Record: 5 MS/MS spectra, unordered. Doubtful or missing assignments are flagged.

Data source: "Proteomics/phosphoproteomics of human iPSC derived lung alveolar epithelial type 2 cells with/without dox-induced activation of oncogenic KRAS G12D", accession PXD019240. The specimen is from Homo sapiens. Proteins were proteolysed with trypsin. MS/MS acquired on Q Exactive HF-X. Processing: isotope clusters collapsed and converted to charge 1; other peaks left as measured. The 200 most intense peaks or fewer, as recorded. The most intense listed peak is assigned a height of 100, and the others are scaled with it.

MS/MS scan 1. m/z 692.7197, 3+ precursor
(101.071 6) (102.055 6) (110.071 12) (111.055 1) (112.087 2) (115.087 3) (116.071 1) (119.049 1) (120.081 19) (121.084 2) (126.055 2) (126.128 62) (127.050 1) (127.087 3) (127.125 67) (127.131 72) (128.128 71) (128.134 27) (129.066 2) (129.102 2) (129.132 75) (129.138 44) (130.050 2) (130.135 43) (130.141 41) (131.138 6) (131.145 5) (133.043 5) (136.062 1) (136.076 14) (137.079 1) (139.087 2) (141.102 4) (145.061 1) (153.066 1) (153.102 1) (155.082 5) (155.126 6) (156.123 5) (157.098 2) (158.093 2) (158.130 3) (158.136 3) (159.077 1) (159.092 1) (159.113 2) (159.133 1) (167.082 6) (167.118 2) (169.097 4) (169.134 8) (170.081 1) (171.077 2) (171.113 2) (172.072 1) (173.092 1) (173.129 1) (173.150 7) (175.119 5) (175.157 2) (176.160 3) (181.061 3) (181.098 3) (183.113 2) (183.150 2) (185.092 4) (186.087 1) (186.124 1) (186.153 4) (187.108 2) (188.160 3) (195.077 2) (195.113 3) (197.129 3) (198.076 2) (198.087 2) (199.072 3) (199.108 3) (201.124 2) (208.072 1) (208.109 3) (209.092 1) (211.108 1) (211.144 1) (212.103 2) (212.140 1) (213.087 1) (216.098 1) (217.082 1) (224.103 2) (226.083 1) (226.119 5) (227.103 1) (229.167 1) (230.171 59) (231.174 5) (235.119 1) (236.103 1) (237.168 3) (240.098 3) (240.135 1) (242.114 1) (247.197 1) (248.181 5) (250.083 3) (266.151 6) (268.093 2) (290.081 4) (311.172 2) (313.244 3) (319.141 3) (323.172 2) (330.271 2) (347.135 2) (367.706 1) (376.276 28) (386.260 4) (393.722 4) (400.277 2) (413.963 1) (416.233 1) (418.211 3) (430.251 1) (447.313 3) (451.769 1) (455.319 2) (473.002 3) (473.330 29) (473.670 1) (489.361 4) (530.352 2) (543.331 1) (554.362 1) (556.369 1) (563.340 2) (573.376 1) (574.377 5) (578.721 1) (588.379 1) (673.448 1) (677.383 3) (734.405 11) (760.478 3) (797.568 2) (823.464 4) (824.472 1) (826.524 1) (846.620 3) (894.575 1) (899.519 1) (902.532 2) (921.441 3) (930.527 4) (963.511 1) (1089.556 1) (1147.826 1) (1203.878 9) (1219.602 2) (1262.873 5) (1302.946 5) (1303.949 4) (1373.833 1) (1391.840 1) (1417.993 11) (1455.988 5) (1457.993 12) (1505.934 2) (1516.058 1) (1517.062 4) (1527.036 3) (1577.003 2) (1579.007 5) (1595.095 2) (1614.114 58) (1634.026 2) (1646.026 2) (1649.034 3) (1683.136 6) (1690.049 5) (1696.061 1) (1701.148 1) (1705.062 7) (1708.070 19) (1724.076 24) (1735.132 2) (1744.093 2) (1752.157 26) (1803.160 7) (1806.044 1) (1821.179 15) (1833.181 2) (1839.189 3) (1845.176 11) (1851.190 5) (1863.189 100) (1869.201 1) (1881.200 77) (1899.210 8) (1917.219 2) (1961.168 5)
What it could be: {"[Acetyl]-SS[Phospho]S[Phospho]PVNVK[TMT6plex]K[TMT6plex]LK[TMT6plex]": 0.45, "[Acetyl]-S[Phospho]SS[Phospho]PVNVK[TMT6plex]K[TMT6plex]LK[TMT6plex]": 0.40}
Fragment ions (first sequence): 376.276 -> y1, 489.361 -> y2, 846.620 -> y3, 1203.878 -> y4, 1302.946 -> y5, 1516.058 -> y7, 199.072 -> b2-H3PO4, 102.055 -> a1, 230.171 -> intact tag, 126.128 -> reporter, 127.125 -> reporter, 127.131 -> reporter, 128.128 -> reporter, 128.134 -> reporter, 129.132 -> reporter, 129.138 -> reporter, 130.135 -> reporter, 130.141 -> reporter, 131.138 -> reporter, 131.145 -> reporter, 231.174 -> intact tag M+1, 1303.949 -> y5 M+1

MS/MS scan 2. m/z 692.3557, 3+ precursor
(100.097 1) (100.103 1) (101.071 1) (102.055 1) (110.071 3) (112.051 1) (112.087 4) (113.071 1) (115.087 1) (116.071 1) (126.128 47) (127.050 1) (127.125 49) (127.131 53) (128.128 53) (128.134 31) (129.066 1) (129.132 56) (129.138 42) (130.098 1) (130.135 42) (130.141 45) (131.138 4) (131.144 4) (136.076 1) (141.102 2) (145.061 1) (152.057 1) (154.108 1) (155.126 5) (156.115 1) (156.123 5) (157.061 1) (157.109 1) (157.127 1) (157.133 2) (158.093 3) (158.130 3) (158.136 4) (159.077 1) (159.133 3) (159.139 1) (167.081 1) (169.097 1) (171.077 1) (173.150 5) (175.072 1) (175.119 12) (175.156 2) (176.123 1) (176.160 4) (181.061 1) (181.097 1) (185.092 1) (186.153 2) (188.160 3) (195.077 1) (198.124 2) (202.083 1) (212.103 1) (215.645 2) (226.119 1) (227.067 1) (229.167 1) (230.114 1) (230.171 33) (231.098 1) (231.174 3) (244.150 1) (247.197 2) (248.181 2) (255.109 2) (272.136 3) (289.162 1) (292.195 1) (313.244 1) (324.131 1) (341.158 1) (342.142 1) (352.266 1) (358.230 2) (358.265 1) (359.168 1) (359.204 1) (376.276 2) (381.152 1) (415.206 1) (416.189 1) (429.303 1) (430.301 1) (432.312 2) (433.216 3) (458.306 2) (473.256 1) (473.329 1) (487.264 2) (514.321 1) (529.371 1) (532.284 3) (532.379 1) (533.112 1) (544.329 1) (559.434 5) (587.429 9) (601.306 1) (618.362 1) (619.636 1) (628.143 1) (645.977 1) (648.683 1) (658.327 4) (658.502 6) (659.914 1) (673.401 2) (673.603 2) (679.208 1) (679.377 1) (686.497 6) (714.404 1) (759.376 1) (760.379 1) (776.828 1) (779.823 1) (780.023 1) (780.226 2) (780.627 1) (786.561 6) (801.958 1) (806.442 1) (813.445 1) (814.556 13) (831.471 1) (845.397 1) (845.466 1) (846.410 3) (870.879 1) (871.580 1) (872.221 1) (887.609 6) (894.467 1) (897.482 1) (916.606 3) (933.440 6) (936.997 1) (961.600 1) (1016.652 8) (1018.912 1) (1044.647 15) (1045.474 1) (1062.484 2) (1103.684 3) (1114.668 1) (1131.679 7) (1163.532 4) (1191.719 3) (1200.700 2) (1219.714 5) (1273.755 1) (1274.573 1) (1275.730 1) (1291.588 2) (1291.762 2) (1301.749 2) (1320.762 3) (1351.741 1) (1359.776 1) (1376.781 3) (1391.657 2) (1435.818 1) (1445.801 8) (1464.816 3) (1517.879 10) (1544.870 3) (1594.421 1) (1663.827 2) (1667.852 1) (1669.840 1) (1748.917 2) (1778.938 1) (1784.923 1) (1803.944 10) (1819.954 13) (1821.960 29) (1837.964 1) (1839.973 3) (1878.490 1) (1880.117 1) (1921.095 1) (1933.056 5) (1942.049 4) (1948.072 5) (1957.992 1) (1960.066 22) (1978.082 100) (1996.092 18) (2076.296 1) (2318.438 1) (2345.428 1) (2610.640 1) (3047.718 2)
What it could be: {"[TMT6plex]-K[TMT6plex]VQTESSTGS[Phospho]VGSNR": 0.90, "[TMT6plex]-K[TMT6plex]VQTESST[Phospho]GSVGSNR": 0.05}
Modifications: a TMT 6/10/11-plex tag on the N-terminus, a TMT 6/10/11-plex tag on K1 and phosphorylation on S10; Formula: C76[13C]8H146N23[15N]2O33P; Bond coverage: 11 of 14; Residues the ladder does not order: S7-G9, G12-S13
Fragment ions (first sequence): 175.119 -> y1, 289.162 -> y2, 433.216 -> y4, 532.284 -> y5, 587.429 -> b1, 686.497 -> b2, 814.556 -> b3, 458.306 -> b4++, 1044.647 -> b5, 1131.679 -> b6, 1376.781 -> b9, 157.109 -> y1-H2O, 158.093 -> y1-NH3, 272.136 -> y2-NH3, 359.168 -> y3-NH3, 415.206 -> y4-H2O, 416.189 -> y4-NH3, 601.306 -> y6-H3PO4, 658.327 -> y7-H3PO4, 759.376 -> y8-H3PO4, 846.410 -> y9-H3PO4, 933.440 -> y10-H3PO4, 1062.484 -> y11-H3PO4, 1163.532 -> y12-H3PO4, 1291.588 -> y13-H3PO4, 1200.700 -> b7-H2O, 1301.749 -> b8-H2O, 1445.801 -> b10-H3PO4, 1544.870 -> b11-H3PO4, 559.434 -> a1, 658.502 -> a2, 786.561 -> a3, 1016.652 -> a5, 1103.684 -> a6, 101.071 -> imm. Q, 102.055 -> imm. E, 112.087 -> imm. R-NH3, 230.171 -> intact tag, 126.128 -> reporter, 127.125 -> reporter, 127.131 -> reporter, 128.128 -> reporter, 128.134 -> reporter, 129.132 -> reporter, 129.138 -> reporter, 130.135 -> reporter, 130.141 -> reporter, 131.138 -> reporter, 131.144 -> reporter, 176.123 -> y1 M+1, 231.174 -> intact tag M+1

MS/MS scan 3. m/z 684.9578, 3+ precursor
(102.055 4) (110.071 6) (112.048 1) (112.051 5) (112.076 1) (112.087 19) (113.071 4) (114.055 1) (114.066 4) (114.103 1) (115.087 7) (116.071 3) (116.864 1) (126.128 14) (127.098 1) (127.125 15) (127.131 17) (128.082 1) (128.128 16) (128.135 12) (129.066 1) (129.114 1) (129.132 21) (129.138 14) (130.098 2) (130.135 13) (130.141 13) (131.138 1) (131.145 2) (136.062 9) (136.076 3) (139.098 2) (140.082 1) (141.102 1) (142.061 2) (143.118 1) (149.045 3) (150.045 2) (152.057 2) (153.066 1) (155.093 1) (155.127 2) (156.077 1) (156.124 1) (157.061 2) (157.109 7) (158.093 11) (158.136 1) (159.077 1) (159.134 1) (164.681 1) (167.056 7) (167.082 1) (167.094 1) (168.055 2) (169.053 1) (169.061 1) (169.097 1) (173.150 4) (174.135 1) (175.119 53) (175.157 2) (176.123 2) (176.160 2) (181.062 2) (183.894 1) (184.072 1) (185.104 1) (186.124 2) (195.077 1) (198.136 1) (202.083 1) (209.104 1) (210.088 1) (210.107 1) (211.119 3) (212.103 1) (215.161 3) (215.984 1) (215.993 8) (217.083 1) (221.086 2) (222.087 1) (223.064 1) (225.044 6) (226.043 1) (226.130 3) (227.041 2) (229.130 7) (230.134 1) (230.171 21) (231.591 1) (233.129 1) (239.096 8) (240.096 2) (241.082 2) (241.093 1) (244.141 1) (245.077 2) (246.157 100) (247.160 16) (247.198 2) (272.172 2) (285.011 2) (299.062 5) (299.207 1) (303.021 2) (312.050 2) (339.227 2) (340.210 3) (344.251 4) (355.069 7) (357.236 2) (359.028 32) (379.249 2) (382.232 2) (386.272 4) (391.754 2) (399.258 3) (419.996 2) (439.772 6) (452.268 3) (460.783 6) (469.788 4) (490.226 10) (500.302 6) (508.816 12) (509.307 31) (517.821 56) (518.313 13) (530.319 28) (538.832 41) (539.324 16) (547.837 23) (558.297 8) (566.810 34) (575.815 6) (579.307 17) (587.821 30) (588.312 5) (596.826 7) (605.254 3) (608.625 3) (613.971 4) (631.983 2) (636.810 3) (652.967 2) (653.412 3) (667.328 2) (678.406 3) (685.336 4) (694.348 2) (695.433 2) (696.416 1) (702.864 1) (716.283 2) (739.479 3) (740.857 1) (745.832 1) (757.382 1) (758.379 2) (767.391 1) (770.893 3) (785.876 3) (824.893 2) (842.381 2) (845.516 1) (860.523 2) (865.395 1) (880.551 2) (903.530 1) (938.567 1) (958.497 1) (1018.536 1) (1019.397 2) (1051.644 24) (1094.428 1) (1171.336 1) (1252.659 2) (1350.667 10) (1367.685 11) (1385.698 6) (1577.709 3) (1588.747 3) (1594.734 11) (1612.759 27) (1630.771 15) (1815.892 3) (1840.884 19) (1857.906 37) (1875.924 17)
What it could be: {"[TMT6plex]-RAS[Phospho]VRGSS[Phospho]EEDEDAR": 0.50, "[TMT6plex]-RAS[Phospho]VRGS[Phospho]SEEDEDAR": 0.40, "[TMT6plex]-RASVRGS[Phospho]S[Phospho]EEDEDAR": 0.05}
Fragment ions (first sequence): 175.119 -> y1, 246.157 -> y2, 490.226 -> y4, 605.254 -> y5, 386.272 -> b1, 157.109 -> y1-H2O, 158.093 -> y1-NH3, 229.130 -> y2-NH3, 716.283 -> y6-H2O, 1019.397 -> y9-H3PO4, 102.055 -> imm. E, 112.087 -> imm. R-NH3, 129.114 -> imm. R, 230.171 -> intact tag, 126.128 -> reporter, 127.125 -> reporter, 127.131 -> reporter, 128.128 -> reporter, 128.135 -> reporter, 129.132 -> reporter, 129.138 -> reporter, 130.135 -> reporter, 130.141 -> reporter, 131.138 -> reporter, 131.145 -> reporter, 176.123 -> y1 M+1, 230.134 -> y2-NH3 M+1, 247.160 -> y2 M+1

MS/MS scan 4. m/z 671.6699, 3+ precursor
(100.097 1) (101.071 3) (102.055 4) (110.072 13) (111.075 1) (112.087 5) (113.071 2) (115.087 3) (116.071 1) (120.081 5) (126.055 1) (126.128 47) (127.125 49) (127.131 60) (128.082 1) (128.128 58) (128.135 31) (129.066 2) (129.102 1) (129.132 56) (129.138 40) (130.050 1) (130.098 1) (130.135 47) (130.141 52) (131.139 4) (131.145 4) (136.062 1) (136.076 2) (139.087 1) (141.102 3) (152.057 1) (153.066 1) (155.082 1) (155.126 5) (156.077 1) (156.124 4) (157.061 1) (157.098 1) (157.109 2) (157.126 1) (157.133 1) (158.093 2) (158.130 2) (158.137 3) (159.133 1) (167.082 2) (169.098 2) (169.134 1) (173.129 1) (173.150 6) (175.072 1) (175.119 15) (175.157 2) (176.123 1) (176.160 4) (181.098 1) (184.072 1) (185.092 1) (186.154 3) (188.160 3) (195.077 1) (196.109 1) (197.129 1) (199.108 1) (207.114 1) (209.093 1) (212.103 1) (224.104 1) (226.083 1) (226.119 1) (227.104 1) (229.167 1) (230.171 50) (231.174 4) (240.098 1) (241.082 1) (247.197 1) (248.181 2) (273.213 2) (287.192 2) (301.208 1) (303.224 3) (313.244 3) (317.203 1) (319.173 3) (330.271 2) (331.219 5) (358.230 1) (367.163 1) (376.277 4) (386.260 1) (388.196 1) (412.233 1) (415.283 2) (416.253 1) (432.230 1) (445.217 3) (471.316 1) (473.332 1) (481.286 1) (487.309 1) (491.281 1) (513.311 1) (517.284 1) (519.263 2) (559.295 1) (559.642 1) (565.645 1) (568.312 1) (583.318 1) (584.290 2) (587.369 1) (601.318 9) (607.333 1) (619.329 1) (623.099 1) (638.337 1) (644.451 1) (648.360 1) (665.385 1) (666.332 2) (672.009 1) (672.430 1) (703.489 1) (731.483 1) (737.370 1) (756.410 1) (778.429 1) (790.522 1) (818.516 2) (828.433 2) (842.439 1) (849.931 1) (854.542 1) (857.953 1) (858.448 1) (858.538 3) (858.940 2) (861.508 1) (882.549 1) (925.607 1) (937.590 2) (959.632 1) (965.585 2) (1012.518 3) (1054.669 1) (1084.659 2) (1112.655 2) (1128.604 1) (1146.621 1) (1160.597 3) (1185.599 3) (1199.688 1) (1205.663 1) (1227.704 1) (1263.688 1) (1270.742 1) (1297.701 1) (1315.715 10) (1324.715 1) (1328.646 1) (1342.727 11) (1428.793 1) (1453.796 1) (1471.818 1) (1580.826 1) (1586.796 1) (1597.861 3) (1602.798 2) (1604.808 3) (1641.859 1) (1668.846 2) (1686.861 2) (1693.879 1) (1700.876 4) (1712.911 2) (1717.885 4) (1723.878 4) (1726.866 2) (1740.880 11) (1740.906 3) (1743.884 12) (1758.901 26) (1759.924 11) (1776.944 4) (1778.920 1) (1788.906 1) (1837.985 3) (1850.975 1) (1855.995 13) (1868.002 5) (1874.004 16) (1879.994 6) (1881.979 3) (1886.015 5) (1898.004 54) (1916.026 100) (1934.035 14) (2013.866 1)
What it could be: {"[TMT6plex]-GK[TMT6plex]SSFFSDRGS[Phospho]GSR": 0.70, "[TMT6plex]-GK[TMT6plex]SSFFSDRGSGS[Phospho]R": 0.10, "[TMT6plex]-GK[TMT6plex]SSFFS[Phospho]DRGSGSR": 0.10}
Fragment ions (first sequence): 175.119 -> y1, 319.173 -> y3, 287.192 -> b1, 644.451 -> b2, 731.483 -> b3, 818.516 -> b4, 965.585 -> b5, 1112.655 -> b6, 1199.688 -> b7, 157.109 -> y1-H2O, 158.093 -> y1-NH3, 388.196 -> y4-H3PO4, 445.217 -> y5-H3PO4, 601.318 -> y6-H3PO4, 1453.796 -> b9-NH3, 1740.906 -> b13-H3PO4, 703.489 -> a3, 790.522 -> a4, 937.590 -> a5, 1084.659 -> a6, 112.087 -> imm. R-NH3, 120.081 -> imm. F, 230.171 -> intact tag, 126.128 -> reporter, 127.125 -> reporter, 127.131 -> reporter, 128.128 -> reporter, 128.135 -> reporter, 129.132 -> reporter, 129.138 -> reporter, 130.135 -> reporter, 130.141 -> reporter, 131.139 -> reporter, 131.145 -> reporter, 176.123 -> y1 M+1, 231.174 -> intact tag M+1

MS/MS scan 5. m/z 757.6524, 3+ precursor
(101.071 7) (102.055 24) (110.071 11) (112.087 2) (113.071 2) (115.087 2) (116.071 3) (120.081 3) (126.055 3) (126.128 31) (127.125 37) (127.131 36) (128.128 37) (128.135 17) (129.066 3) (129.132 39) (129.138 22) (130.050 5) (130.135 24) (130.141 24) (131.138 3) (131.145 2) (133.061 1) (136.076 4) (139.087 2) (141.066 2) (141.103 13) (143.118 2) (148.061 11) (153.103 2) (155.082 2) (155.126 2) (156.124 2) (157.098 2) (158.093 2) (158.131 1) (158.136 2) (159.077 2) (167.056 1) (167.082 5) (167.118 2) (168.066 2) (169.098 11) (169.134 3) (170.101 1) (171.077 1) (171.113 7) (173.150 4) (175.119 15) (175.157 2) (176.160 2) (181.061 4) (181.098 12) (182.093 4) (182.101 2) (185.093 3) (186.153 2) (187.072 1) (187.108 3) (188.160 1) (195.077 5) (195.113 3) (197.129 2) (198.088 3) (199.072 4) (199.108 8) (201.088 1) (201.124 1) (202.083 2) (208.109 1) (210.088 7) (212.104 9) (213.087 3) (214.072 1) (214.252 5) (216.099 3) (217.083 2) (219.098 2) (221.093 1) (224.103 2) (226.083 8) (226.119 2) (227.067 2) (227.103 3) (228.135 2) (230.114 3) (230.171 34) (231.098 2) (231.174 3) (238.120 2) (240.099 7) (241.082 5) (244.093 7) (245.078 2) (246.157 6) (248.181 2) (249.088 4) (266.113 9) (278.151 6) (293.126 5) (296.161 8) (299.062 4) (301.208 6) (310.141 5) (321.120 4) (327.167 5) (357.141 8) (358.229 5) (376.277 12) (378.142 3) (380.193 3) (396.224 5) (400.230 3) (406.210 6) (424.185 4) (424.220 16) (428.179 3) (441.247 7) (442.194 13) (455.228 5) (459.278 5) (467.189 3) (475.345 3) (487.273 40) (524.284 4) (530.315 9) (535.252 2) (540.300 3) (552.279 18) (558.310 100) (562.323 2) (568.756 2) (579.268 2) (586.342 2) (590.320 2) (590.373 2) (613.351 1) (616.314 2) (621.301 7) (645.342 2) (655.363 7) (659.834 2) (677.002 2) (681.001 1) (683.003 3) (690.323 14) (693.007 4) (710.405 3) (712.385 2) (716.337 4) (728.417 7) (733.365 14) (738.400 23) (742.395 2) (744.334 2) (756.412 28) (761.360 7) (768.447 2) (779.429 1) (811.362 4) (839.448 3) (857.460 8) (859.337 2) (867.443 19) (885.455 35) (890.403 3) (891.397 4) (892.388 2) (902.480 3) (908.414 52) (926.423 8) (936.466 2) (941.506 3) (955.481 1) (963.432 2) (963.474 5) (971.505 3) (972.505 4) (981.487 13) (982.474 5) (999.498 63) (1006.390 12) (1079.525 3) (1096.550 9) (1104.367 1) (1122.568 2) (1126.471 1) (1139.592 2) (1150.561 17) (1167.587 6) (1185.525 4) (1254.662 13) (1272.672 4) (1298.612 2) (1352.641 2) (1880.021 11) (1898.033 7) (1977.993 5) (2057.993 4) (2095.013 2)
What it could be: {"[TMT6plex]-AGEAPTENPAPPTQQS[Phospho]S[Phospho]AE": 0.45, "[TMT6plex]-AGEAPTENPAPPT[Phospho]QQS[Phospho]SAE": 0.25, "[TMT6plex]-AGEAPTENPAPPT[Phospho]QQSS[Phospho]AE": 0.25}
Fragment ions (first sequence): 148.061 -> y1, 219.098 -> y2, 1104.367 -> y9, 301.208 -> b1, 358.229 -> b2, 487.273 -> b3, 558.310 -> b4, 655.363 -> b5, 885.455 -> b7, 999.498 -> b8, 1096.550 -> b9, 1167.587 -> b10, 130.050 -> y1-H2O, 201.088 -> y2-H2O, 1006.390 -> y9-H3PO4, 540.300 -> b4-H2O, 738.400 -> b6-H2O, 867.443 -> b7-H2O, 981.487 -> b8-H2O, 982.474 -> b8-NH3, 1079.525 -> b9-NH3, 1150.561 -> b10-NH3, 459.278 -> a3, 530.315 -> a4, 857.460 -> a7, 971.505 -> a8, 1139.592 -> a10, 278.151 -> int PPT-H2O, 296.161 -> int PPT, 327.167 -> int PTQ, 380.193 -> int NPAP, 424.220 -> int PPTQ, 442.194 -> int PTEN, 455.228 -> int PTQQ, 552.279 -> int PPTQQ, 101.071 -> imm. Q, 102.055 -> imm. E, 230.171 -> intact tag, 126.128 -> reporter, 127.125 -> reporter, 127.131 -> reporter, 128.128 -> reporter, 128.135 -> reporter, 129.132 -> reporter, 129.138 -> reporter, 130.135 -> reporter, 130.141 -> reporter, 131.138 -> reporter, 131.145 -> reporter, 231.174 -> intact tag M+1